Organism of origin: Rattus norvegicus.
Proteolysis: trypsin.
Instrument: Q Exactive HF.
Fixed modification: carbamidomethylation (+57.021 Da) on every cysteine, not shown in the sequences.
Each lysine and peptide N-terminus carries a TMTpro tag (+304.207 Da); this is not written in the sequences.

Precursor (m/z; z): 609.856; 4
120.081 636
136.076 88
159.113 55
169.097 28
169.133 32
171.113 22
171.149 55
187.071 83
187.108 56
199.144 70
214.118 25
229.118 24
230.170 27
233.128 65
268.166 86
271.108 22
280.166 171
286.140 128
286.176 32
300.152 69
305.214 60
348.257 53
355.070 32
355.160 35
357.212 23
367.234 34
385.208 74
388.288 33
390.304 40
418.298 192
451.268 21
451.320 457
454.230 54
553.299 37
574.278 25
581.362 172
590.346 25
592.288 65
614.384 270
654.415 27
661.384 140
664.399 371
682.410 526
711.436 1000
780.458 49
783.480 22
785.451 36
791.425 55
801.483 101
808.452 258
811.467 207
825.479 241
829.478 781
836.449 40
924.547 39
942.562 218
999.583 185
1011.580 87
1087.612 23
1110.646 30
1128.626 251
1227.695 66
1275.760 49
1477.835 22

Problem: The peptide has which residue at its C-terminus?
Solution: K (lysine).

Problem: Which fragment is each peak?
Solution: y1 +K (451.320) | y2 +Y (614.384) | y3 +P (711.436) | y4 +N (825.479) | y5 +V (924.547) | y6 +S (1011.580) | y7 +V (1110.646) | b1 +I (418.298) | b2 +Y (581.362) | b3 +T (682.410) | b4 +F (829.478) | b5 +I (942.562) | b6 +G (999.583) | b7 +E (1128.626) | b8 +V (1227.695) | y4-NH3 (808.452) | y11-NH3 (1477.835) | b3-H2O (664.399) | b4-H2O (811.467) | a1 (390.304) | a3 (654.415) | a4 (801.483) | int VS-CO (159.113) | int VS-H2O (169.097) | int IG (171.113) | int VV-CO (171.149) | int GE (187.071) | int VS (187.108) | int VV (199.144) | int VN (214.118) | int EV (229.118) | int VVS-H2O (268.166) | int GEV (286.140) | int VVS (286.176) | int GEVV (385.208) | imm. F (120.081) | imm. Y (136.076) | cleaved tag (305.214)

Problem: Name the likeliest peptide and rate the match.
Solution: IYTFIGEVVVSVNPYK (prob. 0.99)

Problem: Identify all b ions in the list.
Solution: b1, b2, b3, b4, b5, b6, b7 and b8.

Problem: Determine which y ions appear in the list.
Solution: y1, y2, y3, y4, y5, y6 and y7.

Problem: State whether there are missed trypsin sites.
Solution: No, none.